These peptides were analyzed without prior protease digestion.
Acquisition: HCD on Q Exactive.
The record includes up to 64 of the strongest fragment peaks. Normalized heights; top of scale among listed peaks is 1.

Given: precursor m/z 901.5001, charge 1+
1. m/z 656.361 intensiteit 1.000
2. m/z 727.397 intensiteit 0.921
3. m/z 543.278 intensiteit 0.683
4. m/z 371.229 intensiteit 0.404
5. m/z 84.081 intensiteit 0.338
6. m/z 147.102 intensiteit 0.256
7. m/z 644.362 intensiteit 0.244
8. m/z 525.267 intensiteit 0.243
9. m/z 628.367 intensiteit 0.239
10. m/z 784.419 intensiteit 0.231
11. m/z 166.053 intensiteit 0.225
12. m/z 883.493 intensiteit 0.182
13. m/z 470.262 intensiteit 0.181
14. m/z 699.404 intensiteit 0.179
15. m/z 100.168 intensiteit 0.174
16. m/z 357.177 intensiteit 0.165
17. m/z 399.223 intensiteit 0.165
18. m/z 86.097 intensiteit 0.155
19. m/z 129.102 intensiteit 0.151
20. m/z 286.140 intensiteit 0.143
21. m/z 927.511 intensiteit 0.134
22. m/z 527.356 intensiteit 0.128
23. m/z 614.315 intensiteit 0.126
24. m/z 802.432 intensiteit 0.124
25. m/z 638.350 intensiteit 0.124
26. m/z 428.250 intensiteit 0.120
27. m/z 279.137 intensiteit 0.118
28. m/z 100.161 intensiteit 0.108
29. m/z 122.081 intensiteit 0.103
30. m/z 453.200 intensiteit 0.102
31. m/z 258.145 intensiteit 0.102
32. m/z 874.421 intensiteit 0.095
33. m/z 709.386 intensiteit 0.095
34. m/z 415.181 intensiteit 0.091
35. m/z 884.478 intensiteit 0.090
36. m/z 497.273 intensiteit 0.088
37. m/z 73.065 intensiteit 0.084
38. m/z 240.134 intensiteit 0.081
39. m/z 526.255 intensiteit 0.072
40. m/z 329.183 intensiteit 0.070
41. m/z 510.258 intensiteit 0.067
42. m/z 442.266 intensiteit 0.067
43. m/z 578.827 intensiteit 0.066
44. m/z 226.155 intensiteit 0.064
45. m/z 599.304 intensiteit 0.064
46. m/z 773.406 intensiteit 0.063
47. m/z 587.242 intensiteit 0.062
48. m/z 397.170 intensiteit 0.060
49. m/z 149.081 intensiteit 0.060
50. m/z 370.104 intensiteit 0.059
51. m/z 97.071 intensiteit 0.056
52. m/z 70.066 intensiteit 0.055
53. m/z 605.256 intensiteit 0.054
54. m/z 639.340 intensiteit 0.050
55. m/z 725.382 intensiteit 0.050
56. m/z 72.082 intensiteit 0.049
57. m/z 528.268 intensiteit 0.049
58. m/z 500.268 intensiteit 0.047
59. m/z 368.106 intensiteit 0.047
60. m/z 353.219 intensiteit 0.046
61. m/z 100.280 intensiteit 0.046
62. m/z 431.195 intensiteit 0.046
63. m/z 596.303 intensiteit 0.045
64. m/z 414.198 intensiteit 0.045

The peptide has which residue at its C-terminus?
Valine, written V.

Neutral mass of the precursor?
Evaluating 1 × (m/z − 1.00728) gives 900.493 Da.

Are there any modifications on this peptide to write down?
No modification to report.

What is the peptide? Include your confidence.
#1 KEIGDIAGV - confident

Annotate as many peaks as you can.
644.362 y7; 773.406 y8; 258.145 b2; 371.229 b3; 428.250 b4; 543.278 b5; 656.361 b6; 727.397 b7; 784.419 b8; 525.267 b5-H2O; 526.255 b5-NH3; 638.350 b6-H2O; 639.340 b6-NH3; 709.386 b7-H2O; 628.367 a6; 699.404 a7; 883.493 parent-H2O; 884.478 parent-NH3; 286.140 int(IGD); 357.177 int(GDIA); 399.223 int(IGDI); 415.181 int(EIGD); 72.082 imm(V); 84.081 imm(K-NH3); 86.097 imm(L/I)

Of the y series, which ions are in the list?
y7 and y8.

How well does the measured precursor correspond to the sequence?
With a calculated m/z of 901.4989, the error comes to +1.3 ppm.

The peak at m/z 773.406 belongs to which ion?
m/z: 773.406 | Ion: y8 | Description: the last 8 residues (EIGDIAGV), charge 1+